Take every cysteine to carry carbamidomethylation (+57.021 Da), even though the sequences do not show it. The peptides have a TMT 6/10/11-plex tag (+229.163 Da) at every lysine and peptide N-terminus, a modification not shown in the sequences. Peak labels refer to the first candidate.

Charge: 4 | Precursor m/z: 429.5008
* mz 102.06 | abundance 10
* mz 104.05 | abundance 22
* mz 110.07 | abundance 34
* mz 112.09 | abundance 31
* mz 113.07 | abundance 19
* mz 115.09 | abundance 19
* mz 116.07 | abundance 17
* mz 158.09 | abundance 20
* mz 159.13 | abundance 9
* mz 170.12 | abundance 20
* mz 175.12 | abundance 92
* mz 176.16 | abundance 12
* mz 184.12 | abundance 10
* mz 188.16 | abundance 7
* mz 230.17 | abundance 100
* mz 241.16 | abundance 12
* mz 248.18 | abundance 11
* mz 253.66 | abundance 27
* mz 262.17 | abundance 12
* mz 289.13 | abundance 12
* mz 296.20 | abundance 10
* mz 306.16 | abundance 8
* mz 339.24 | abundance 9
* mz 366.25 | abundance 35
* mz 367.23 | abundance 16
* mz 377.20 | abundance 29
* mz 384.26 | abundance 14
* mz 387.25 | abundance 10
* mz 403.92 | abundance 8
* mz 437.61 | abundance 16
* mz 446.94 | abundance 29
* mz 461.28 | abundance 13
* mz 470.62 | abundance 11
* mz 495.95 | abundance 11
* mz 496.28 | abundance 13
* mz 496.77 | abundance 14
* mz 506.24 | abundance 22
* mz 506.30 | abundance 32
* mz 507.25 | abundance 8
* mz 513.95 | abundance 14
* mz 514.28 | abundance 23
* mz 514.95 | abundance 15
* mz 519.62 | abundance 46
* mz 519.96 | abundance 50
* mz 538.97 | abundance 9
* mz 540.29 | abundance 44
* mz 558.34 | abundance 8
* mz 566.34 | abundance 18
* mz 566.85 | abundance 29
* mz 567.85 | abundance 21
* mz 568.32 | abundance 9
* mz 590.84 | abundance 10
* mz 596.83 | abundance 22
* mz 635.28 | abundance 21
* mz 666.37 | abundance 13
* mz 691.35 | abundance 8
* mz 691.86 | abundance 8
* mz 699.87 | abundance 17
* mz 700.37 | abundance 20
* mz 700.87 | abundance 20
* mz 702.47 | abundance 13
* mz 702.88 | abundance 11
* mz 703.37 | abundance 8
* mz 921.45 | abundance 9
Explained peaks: y1 (175.12), y2 (306.16), y3 (377.20), y4 (506.24), y5 (635.28), y6(2+) (496.77), y7(2+) (540.29), y8(2+) (596.83), b1 (367.23), b1(2+) (184.12), b2(2+) (262.17), b6(3+) (403.92), b7(3+) (446.94), b8(3+) (470.62), y1-NH3 (158.09), y2-NH3 (289.13), y9-NH3(2+) (666.37), b2-NH3 (506.30), b2-NH3(2+) (253.66), a1 (339.24), immonium E (102.06), immonium M (104.05), immonium H (110.07), immonium R-NH3 (112.09), whole tag (230.17)
Likeliest peptide: HRISKEEAMR, 0.99
Mods: only the fixed ones | Molecular formula: C67[13C]8H129N21[15N]2O20S | Calculated monoisotopic mass: 1713.9714 Da | Precursor mass error: +1.6 ppm | Intensity explained: 51% | Bond coverage: 9 of 9 | Order not fixed by the main ion series: none

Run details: The material is from Mus musculus. enzyme=trypsin. Acquired on LTQ Orbitrap Elite with HCD.